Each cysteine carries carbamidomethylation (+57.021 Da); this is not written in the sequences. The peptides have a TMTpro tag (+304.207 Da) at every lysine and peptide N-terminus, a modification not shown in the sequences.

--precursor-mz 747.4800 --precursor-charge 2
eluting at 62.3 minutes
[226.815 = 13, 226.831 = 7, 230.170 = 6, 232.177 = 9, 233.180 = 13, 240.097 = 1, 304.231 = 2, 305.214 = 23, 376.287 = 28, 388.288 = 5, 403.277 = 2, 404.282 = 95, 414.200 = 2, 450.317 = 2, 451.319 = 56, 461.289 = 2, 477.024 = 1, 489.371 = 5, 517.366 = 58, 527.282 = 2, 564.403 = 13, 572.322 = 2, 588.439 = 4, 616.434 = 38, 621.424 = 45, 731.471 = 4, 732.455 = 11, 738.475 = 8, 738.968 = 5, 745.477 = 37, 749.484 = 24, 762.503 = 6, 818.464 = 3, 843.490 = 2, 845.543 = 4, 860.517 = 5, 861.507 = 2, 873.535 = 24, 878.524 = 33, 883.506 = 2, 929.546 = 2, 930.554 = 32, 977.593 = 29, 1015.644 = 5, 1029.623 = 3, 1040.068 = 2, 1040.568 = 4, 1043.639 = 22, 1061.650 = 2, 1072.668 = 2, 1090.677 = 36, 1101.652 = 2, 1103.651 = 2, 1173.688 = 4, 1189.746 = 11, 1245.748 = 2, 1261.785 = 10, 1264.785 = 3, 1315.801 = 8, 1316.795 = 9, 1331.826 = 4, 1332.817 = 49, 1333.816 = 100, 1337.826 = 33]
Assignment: VIVEQGIK, 0.99
Modifications: only the fixed ones; Bonds covered: 7 of 7; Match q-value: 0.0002; Precursor neutral mass: 1492.945 Da
Assigned peaks: y1 at 451.319, y2 at 564.403, y3 at 621.424, y4 at 749.484, y5 at 878.524, y6 at 977.593, y7 at 1090.677, b1 at 404.282, b2 at 517.366, b3 at 616.434, b4 at 745.477, b5 at 873.535, b6 at 930.554, b7 at 1043.639, y4-18 at 731.471, y4-17 at 732.455, y5-18 at 860.517, y7-18 at 1072.668, a1 at 376.287, a2 at 489.371, a3 at 588.439, a5 at 845.543, a7 at 1015.644, precursor-18(2+) at 738.475, precursor-17(2+) at 738.968, internal VEQG at 414.200, intact tag at 305.214

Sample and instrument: Peptides were generated by digestion with trypsin. Spectrometer: Orbitrap Fusion Lumos.